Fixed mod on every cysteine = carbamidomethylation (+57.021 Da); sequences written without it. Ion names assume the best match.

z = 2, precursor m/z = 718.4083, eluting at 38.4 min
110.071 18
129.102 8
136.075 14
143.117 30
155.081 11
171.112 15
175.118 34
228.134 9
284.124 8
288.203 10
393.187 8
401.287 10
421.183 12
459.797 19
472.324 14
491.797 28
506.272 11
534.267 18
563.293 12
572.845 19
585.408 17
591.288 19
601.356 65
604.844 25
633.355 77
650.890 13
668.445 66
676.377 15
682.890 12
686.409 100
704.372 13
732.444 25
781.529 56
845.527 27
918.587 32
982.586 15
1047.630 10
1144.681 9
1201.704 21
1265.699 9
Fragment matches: 110.071 = H immonium, 143.117 = a2, 155.081 = internal GP, 171.112 = b2, 175.118 = y1, 228.134 = b3, 284.124 = internal GPE, 288.203 = y2, 401.287 = y3, 421.183 = internal GPEH, 459.797 = y8-CH4SO^2+, 472.324 = y4, 491.797 = y8^2+, 563.293 = a6, 572.845 = y10-CH4SO^2+, 585.408 = y5, 591.288 = b6, 601.356 = y11-CH4SO^2+, 604.844 = y10^2+, 633.355 = y11^2+, 650.890 = y12-CH4SO^2+, 668.445 = y6-CH4SO, 676.377 = a7, 682.890 = y12^2+, 686.409 = parent-CH4SO^2+, 704.372 = b7, 732.444 = y6, 781.529 = y7-CH4SO, 845.527 = y7, 918.587 = y8-CH4SO, 982.586 = y8, 1047.630 = y9-CH4SO, 1144.681 = y10-CH4SO, 1201.704 = y11-CH4SO, 1265.699 = y11
Proposed peptide: AVGPEHIM[Oxidation]LAILR [99%]
Modifications: oxidation on M8 | Molecular formula: C64H110N18O17S | Error: +0.2 ppm | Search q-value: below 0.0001

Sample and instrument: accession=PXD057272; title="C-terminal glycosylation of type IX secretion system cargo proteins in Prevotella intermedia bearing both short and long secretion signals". This one is from Prevotella intermedia ATCC 25611 = DSM 20706. Anaerobic culture 24 h; membrane, vesicle and culture fluid fractions; partial TFMS deglycosylation; SDS-PAGE into 12 gel segments, in-gel trypsin digestion; nanoLC-MS/MS on Orbitrap Fusion Lumos with FAIMS (-25/-45 V), HCD and targeted CID. Experimental condition: strain: ATCC 25611; medium: brain-heart infusion and tryptic soy broth with hemin, vitamin K and cysteine; time: 24 h growth. Protease used: trypsin. Acquisition instrument: Orbitrap Fusion Lumos.